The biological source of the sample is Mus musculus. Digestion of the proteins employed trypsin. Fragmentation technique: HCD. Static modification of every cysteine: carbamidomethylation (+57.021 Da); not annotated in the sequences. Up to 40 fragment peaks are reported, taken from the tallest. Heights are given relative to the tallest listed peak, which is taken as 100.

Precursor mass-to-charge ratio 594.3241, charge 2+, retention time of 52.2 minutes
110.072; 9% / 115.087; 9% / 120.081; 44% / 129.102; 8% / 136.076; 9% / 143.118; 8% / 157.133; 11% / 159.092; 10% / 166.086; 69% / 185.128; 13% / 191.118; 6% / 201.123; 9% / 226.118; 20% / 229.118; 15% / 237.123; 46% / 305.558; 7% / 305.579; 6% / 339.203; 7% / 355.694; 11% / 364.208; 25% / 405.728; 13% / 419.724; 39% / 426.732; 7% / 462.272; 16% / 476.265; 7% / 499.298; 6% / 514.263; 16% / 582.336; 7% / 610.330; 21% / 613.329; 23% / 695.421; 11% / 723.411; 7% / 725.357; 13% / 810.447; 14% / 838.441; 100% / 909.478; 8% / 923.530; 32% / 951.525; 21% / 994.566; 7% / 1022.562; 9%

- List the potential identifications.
  LDERVPQIAF
Conf.: 0.99

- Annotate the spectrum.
  120.081 F immonium, 157.133 internal IA-CO, 166.086 y1, 185.128 internal IA, 201.123 a2, 226.118 internal PQ, 229.118 b2, 237.123 y2, 339.203 internal PQI, 355.694 b6²⁺, 419.724 b7²⁺, 476.265 b8²⁺, 514.263 b4, 613.329 b5, 810.447 a7, 838.441 b7, 923.530 a8, 951.525 b8, 994.566 a9, 1022.562 b9